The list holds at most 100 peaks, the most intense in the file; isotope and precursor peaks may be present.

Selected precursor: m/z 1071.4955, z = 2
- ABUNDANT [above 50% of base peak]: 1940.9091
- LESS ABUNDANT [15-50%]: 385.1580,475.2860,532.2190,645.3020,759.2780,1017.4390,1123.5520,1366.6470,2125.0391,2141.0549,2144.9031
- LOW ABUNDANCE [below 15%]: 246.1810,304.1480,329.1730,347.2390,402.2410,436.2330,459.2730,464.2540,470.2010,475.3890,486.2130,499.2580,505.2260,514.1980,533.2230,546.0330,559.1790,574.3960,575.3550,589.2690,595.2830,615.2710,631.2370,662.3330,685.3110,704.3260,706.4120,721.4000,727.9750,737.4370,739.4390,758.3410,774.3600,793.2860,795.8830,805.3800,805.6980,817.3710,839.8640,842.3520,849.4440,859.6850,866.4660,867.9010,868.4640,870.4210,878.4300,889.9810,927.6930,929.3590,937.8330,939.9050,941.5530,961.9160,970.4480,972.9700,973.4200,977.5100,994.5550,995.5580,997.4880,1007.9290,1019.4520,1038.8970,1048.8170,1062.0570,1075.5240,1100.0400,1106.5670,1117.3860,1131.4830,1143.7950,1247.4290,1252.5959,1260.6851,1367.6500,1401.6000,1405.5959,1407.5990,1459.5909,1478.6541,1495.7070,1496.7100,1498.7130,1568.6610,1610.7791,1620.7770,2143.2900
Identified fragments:
y2: 246.18
y4: 475.29
y7: 866.47
y9: 1123.55
y10: 1252.60
y11: 1366.65
y12: 1495.71
y14++: 878.43
b8: 1019.45
b11: 1405.60
b12: 1568.66
y7-NH3: 849.44
y8-NH3: 977.51
y12-NH3: 1478.65
y13-H2O++: 795.88
b6-H2O: 758.34
b9-NH3: 1131.48
y11 M+1: 1367.65
ID: Q(+0.98)AWFIENEEQEYVQTVK (prob. 98%)
Modifications: deamidation on Q1
Intensity explained: 18%
Protein: Annexin A1 (ANXA1, P04083)
Protein positions: 10-26
Taxon: Homo sapiens
Stretches of unproven order: Q1-W3, F4-I5, E9-Q10, Q14-T15, V16-K17

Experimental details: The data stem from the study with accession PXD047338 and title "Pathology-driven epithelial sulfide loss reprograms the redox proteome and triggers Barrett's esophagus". Taxon: Homo sapiens. Sample details: material: esophageal biopsy. The protein sample was treated with trypsin for digestion. These spectra were measured on timsTOF Pro 2.